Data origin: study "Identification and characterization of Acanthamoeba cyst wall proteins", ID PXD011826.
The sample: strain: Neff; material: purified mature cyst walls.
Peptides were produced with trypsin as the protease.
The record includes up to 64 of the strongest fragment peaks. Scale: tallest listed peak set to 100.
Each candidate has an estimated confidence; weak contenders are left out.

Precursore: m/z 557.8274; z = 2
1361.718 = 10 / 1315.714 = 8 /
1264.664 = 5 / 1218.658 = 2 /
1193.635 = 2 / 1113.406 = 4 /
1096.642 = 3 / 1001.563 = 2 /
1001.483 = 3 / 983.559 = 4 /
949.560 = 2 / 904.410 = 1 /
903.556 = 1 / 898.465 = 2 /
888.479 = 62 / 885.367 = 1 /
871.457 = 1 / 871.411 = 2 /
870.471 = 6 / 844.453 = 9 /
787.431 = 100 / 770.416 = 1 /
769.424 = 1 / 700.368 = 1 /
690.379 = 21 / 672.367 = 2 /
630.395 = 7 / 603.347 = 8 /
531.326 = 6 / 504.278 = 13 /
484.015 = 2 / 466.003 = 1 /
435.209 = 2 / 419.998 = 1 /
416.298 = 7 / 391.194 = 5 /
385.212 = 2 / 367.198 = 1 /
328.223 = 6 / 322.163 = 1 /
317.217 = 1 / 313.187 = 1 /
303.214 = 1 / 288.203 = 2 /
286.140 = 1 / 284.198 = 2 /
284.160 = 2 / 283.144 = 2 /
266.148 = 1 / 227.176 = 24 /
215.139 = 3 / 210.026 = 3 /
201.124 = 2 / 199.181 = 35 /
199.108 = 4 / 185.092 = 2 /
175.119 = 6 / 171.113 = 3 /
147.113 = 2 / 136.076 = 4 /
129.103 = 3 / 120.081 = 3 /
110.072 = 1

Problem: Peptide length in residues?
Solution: A total of 10 residues.

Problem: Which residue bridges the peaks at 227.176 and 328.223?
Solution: Gap of 101.047 observed, consistent with residue mass 101.048 for threonine (T).

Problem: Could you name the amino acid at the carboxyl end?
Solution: The residue is arginine (R).

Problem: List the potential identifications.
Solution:
- LITPSVISER, probability 0.99

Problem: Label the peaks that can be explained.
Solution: 171.113 is internal TP-CO, 175.119 is y1, 185.092 is internal PS, 199.108 is internal TP, 199.181 is a2, 201.124 is internal IS, 215.139 is internal IT, 227.176 is b2, 266.148 is internal PSV-H2O, 284.160 is internal PSV, 286.140 is internal TPS, 328.223 is b3, 385.212 is y7-H2O++, 391.194 is y3, 504.278 is y4, 603.347 is y5, 672.367 is y6-H2O, 690.379 is y6, 769.424 is y7-H2O, 787.431 is y7, 870.471 is y8-H2O, 871.457 is y8-NH3, 888.479 is y8, 983.559 is y9-H2O, 1001.563 is y9